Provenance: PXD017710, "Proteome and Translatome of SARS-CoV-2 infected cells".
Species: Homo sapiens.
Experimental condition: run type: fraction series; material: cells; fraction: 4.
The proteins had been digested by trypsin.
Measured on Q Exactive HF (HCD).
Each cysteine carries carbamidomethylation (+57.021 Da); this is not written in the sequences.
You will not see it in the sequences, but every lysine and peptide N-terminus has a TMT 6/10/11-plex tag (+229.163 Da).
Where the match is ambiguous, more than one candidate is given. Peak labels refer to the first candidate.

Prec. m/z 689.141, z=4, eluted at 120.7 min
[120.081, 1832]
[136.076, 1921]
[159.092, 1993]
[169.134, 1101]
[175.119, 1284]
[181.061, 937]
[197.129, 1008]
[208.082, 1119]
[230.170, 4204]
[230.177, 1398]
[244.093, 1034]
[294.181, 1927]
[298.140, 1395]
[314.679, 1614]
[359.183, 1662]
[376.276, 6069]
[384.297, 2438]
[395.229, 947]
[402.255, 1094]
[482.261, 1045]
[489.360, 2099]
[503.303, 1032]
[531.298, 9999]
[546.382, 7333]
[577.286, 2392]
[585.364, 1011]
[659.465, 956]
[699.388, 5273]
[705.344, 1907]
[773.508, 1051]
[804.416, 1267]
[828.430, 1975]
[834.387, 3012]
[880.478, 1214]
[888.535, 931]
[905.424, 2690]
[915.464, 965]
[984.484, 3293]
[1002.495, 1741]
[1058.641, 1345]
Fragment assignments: {"b3": 531.30, "y3": 546.38, "y1": 376.28, "b5": 699.39, "whole tag": 230.17, "b8-H2O": 984.48, "y2": 489.36, "b6": 828.43, "int. VPP": 294.18, "b8": 1002.50, "int. AEP": 298.14, "y8": 1058.64, "int. VP-CO": 169.13, "b2": 402.26, "y5": 773.51, "int. PPVTS": 482.26, "a3": 503.30, "int. VP": 197.13, "b7": 915.46, "y4": 659.47, "int. PPVT": 395.23, "y6": 888.54}
Peptide call: TAEPAESSVPPVTSIGIDNLGLK, probability 0.99
Modified residues: only the fixed ones; Formula: C116[13C]8H207N27[15N]2O40; Matched intensity: 65%; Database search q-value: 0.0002; Source protein: Solute carrier family 35 member F2 (SLC35F2, Q8IXU6); Residues: 339-361; Residues whose order the peaks leave open: T1-A2, P4-A5, V9-I15, G16-I17